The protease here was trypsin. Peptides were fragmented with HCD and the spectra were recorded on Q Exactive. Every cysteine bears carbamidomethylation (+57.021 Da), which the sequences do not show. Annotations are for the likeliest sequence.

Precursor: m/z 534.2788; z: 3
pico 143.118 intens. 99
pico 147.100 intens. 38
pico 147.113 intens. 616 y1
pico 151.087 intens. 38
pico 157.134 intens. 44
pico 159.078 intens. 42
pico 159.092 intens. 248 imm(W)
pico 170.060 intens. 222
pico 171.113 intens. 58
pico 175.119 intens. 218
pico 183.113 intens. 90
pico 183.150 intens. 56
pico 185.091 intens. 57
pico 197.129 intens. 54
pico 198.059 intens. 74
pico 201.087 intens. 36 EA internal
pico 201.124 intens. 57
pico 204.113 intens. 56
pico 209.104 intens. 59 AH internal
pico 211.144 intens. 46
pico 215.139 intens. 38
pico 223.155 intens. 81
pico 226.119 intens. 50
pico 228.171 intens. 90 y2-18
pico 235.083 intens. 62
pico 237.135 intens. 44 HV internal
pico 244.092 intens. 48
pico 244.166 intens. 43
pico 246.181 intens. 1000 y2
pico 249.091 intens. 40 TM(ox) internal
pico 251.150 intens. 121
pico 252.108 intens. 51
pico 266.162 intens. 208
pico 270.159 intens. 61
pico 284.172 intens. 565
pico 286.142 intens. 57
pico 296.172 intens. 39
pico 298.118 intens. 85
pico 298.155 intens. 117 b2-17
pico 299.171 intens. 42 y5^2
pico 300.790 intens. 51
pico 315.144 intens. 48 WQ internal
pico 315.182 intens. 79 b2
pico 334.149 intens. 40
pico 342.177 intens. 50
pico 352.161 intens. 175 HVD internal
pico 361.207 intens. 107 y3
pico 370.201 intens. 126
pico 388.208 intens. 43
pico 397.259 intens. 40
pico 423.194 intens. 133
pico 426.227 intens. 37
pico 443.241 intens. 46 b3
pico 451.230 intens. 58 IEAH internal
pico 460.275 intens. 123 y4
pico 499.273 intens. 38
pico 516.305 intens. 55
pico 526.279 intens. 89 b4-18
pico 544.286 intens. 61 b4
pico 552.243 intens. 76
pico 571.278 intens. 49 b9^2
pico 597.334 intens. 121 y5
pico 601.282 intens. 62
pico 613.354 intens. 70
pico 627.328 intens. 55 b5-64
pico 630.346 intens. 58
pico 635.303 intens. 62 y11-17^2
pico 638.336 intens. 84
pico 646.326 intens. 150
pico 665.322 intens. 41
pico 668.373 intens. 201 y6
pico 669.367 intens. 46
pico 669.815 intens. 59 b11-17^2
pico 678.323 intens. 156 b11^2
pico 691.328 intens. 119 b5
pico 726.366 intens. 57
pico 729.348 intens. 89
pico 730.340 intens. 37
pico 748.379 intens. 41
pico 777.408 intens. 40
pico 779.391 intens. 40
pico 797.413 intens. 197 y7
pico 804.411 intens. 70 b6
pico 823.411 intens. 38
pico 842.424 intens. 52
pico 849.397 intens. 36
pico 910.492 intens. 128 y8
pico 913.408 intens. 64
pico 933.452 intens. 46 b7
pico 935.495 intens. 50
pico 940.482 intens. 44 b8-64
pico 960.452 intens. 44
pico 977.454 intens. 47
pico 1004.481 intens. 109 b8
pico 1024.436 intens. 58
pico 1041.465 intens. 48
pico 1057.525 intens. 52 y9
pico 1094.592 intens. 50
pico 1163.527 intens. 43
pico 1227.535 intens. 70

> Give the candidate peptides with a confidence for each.
KWQTM(ox)IEAHVDVK (high, 99%)

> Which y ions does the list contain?
y1, y2, y3, y4, y5, y6, y7, y8 and y9.